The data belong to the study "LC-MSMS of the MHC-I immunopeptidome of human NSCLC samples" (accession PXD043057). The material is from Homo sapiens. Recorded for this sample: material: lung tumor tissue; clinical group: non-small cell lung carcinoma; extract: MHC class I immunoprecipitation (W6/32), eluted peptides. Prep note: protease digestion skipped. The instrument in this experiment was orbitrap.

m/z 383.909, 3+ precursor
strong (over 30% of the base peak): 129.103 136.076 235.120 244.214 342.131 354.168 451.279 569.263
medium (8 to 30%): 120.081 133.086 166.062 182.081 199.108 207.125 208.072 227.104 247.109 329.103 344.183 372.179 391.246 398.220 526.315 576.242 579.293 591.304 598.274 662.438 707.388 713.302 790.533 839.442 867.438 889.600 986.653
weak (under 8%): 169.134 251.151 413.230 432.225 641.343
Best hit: YPVKIKVRF, strong, 95%
Calculated monoisotopic mass: 1148.7070 Da
Explained intensity: 18%
Organism: Homo sapiens
Observed mass: 1148.705 Da
Order not shown by the fragments: I5-F9
Fragment assignments: 662.438 (y5), 790.533 (y6), 889.600 (y7), 986.653 (y8), 120.081 (imm. F), 136.076 (imm. Y)
Likely co-fragmented peptide: HPHPEDIKFHLY (4+, m/z 383.95): 182.081 (y1), 235.120 (b2), 372.179 (b3), 432.225 (y3), 579.293 (y4), 598.274 (b5), 707.388 (y5), 713.302 (b6)